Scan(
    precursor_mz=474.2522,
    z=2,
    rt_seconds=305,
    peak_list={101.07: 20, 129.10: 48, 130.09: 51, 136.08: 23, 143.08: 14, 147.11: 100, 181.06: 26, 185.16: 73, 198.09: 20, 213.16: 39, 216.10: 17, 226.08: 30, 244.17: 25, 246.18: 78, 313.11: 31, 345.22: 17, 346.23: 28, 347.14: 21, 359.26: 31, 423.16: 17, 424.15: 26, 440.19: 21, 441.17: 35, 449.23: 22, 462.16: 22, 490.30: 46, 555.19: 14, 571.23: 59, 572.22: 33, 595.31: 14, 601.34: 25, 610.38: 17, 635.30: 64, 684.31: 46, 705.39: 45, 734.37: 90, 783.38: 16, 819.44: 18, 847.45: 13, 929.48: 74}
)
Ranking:
1) QNSQMIVK (99%)
Mods: none
Elemental formula: C39H70N12O13S
Monoisotopic mass: 946.4906 Da
Error: -0.8 ppm
Bond coverage: 6 of 7
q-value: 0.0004
Measured neutral mass: 946.490 Da
Order not fixed by the main ion series: S3-Q4
Peak labels:
147.11  y1
246.18  y2
185.16  int(IV-CO)
571.23  b5-H2O
130.09  y1-NH3
129.10  y1-H2O
490.30  y4
684.31  b6-H2O
705.39  y6
213.16  int(IV)
441.17  b4-NH3
572.22  b5-NH3
359.26  y3
313.11  b3-NH3
226.08  b2-NH3
601.34  y5-NH3
347.14  int(SQM)
440.19  b4-H2O
101.07  a1
198.09  int(SQ-H2O)
819.44  y7
216.10  int(SQ)
783.38  b7-H2O

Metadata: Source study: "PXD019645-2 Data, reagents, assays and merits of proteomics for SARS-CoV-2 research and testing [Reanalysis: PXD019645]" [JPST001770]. For digestion, trypsin was used. MS/MS acquired on Orbitrap Fusion Lumos.